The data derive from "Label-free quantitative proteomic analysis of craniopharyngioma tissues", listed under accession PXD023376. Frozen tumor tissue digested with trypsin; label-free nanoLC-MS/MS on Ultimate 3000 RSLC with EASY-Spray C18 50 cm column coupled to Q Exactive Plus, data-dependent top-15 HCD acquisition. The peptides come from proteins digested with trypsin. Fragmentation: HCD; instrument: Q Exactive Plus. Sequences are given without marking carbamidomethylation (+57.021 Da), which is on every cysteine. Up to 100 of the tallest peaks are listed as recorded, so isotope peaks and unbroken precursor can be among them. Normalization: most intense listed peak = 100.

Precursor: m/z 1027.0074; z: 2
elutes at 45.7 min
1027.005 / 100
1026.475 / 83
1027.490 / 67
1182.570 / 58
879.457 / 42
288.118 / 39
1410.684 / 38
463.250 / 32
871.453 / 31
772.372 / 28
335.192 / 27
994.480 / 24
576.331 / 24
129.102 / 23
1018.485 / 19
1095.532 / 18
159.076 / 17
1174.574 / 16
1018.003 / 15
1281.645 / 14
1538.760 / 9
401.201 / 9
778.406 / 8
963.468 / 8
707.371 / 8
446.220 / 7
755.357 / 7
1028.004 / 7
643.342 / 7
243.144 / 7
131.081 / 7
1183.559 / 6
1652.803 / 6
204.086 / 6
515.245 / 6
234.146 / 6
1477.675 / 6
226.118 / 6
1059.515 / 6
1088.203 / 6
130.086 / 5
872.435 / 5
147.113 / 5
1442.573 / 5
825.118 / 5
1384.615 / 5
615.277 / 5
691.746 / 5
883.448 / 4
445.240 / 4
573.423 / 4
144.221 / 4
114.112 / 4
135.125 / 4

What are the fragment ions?
129.102 y1-18
130.086 y1-17
131.081 a2
147.113 y1
159.076 b2
234.146 y2
243.144 int NK
288.118 b3
335.192 y3
401.201 b4
445.240 y4-18
446.220 y4-17
463.250 y4
515.245 b5
576.331 y5
643.342 b6
707.371 y6
755.357 b7-17
772.372 b7
778.406 y7
871.453 b8
879.457 y8
883.448 y16^2
994.480 y9
1018.003 p-18^2
1018.485 p-17^2
1027.005 p^2
1059.515 b10
1095.532 y10
1174.574 b11
1182.570 y11
1281.645 y12
1410.684 y13
1477.675 b14
1538.760 y14
1652.803 y15

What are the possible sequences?
SAELNKEVSTN[Deamidated]TAMIQTSK (0.99)